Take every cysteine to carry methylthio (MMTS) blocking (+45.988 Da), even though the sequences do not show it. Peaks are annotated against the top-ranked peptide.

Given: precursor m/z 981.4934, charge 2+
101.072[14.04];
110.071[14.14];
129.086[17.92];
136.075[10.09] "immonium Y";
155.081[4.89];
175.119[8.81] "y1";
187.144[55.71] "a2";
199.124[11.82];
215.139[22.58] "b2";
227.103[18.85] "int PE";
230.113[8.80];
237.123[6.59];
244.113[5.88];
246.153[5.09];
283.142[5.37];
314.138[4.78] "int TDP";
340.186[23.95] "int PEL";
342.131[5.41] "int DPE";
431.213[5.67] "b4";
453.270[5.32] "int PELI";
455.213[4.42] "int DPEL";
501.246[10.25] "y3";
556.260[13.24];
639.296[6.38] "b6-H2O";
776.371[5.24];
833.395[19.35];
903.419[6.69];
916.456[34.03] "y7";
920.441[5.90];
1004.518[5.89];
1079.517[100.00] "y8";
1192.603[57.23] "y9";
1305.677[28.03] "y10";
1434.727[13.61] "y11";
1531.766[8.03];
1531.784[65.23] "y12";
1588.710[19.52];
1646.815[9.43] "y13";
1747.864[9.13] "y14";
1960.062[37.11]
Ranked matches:
1. TITDPELIYSNTIYYR [confident, 99%]
Monoisotopic mass: 1960.9782 Da
Error: -3.0 ppm
Intensity explained: 70%
Precursor neutral mass: 1960.972 Da
Order taken from the database: T1-I2, S10-I13

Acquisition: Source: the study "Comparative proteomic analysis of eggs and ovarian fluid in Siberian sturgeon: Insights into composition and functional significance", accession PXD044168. The sample was prepared from Acipenser baerii. Digest: trypsin. Acquisition was done on Orbitrap Exploris 480.